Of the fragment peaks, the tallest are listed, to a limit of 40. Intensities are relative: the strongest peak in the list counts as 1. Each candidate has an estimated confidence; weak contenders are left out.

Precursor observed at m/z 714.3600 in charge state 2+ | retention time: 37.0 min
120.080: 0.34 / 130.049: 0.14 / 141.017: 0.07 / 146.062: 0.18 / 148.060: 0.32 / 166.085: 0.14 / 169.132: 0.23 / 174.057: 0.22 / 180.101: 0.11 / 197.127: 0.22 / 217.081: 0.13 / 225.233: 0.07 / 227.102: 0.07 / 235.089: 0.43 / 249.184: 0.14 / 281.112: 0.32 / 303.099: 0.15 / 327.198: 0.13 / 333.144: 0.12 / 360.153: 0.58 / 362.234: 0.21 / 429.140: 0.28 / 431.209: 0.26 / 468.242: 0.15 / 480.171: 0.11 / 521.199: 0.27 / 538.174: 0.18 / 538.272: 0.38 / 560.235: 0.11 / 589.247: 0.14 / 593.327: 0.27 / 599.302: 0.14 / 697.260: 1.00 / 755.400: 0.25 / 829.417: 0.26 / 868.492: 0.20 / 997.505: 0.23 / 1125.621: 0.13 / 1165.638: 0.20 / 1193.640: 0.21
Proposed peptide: [Acetyl]-MESGLLRPAPVSE (fairly confident)
PTMs: acetylation on the N-terminus
Formula: C61H102N16O21S
Error: -5.0 ppm
Explained intensity: 47%
Source protein: Sphingosine 1-phosphate receptor 5 (S1PR5, Q9H228)
Protein positions: 1-13
Species: Homo sapiens
Observed mass: 1426.705 Da
Order not shown by the fragments: S3-L5, P8-A9, P10-V11
Annotated peaks:
120.080: 0.34 <?> / 130.049: 0.14 <y1-H2O> / 141.017: 0.07 <?> / 146.062: 0.18 <a1> / 148.060: 0.32 <y1> / 166.085: 0.14 <?> / 169.132: 0.23 <internal PV-CO> / 174.057: 0.22 <b1> / 180.101: 0.11 <?> / 197.127: 0.22 <internal PV> / 217.081: 0.13 <y2-H2O> / 225.233: 0.07 <?> / 227.102: 0.07 <?> / 235.089: 0.43 <y2> / 249.184: 0.14 <?> / 281.112: 0.32 <?> / 303.099: 0.15 <b2> / 327.198: 0.13 <?> / 333.144: 0.12 <?> / 360.153: 0.58 <?> / 362.234: 0.21 <?> / 429.140: 0.28 <b4-H2O> / 431.209: 0.26 <y4> / 468.242: 0.15 <?> / 480.171: 0.11 <?> / 521.199: 0.27 <?> / 538.174: 0.18 <?> / 538.272: 0.38 <?> / 560.235: 0.11 <b5> / 589.247: 0.14 <?> / 593.327: 0.27 <?> / 599.302: 0.14 <y6> / 697.260: 1.00 <?> / 755.400: 0.25 <y7> / 829.417: 0.26 <b7> / 868.492: 0.20 <y8> / 997.505: 0.23 <b9> / 1125.621: 0.13 <y11> / 1165.638: 0.20 <a11> / 1193.640: 0.21 <b11>

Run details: Sample organism: Homo sapiens. Urine ultrafiltration separating proteins (retentate, digested) from endogenous peptides (filtrate); each fractionated into pooled fractions (3-5, 6, 7-9); LC-MS/MS on Q Exactive, duplicate injections. The sample: material: urine; clinical group: healthy; extract: endogenous peptide fraction (ultrafiltrate); fraction: fraction 3-5; method: LC-MS/MS, Q Exactive. Note that fragmentation was by HCD.